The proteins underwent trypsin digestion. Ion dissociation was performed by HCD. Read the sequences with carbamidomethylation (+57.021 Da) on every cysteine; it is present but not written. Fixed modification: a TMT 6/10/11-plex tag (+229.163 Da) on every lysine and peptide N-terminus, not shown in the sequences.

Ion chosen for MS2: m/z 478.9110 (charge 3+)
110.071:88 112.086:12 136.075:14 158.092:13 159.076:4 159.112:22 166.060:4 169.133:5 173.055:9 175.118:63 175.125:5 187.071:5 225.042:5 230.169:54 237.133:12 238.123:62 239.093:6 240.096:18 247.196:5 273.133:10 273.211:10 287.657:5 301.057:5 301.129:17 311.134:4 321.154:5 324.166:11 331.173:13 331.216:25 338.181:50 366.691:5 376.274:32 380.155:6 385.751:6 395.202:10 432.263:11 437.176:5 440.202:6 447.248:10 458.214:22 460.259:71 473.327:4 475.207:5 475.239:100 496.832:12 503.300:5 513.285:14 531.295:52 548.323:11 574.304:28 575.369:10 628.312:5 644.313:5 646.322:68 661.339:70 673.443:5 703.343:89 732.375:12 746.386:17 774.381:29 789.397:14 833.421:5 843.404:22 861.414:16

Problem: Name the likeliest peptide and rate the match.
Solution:
1. TEADGASVHYR, probability 0.99

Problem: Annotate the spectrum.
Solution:
mz,ion
110.071,Imm-H
112.086,Imm-R-NH3
136.075,Imm-Y
158.092,y1-NH3
159.076,int. AS
173.055,int. DG
175.118,y1
187.071,int. AD
230.169,tag ion
237.133,int. VH
238.123,y3++
273.133,int. HY-CO
287.657,y4++
301.129,int. HY
321.154,y2-NH3
324.166,int. SVH
331.173,y5++
331.216,b1
338.181,y2
366.691,y6++
395.202,y7++
432.263,a2
458.214,y3-NH3
460.259,b2
475.239,y3
503.300,a3
513.285,b3-H2O
531.295,b3
574.304,y4
628.312,b4-H2O
644.313,y5-NH3
646.322,b4
661.339,y5
703.343,b5
732.375,y6
746.386,a6
774.381,b6
789.397,y7
833.421,a7
843.404,b7-H2O
861.414,b7

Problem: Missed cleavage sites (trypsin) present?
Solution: None.